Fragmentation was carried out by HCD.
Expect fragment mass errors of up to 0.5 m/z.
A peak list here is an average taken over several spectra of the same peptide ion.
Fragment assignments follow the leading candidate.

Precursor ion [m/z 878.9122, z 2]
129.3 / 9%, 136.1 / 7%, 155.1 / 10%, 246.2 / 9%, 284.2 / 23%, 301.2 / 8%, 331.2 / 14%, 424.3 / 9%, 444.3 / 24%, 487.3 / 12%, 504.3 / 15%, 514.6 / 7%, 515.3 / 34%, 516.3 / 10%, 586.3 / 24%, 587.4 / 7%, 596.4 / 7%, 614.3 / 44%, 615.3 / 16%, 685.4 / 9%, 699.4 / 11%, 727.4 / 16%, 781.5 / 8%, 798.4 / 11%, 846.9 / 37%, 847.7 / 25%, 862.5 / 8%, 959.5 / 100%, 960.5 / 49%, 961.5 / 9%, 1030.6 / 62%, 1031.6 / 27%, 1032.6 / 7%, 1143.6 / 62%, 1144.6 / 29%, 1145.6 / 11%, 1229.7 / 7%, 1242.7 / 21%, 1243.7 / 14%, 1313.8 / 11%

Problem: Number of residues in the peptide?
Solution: It contains 17 residues.

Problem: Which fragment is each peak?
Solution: 155.1 [b2], 246.2 [y2], 284.2 [b3], 444.3 [b4], 487.3 [a5 or y4-NH3], 504.3 [y4], 515.3 [b5], 516.3 [b5 isotope], 586.3 [a6], 596.4 [b6-H2O], 614.3 [b6], 615.3 [b6 isotope], 699.4 [a7], 727.4 [b7], 798.4 [b8], 862.5 [y8], 959.5 [y9], 960.5 [y9 isotope], 1030.6 [y10], 1031.6 [y10 isotope], 1143.6 [y11], 1144.6 [y11 isotope], 1242.7 [y12], 1243.7 [y12 isotope], 1313.8 [y13]

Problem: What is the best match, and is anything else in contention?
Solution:
1. PGEC[Carbamidomethyl]AVIAPGVSDEEAR - 0.99

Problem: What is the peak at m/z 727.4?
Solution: m/z: 727.4 | Ion: b7 | Description: the first 7 residues (PGECAVI), charge 1+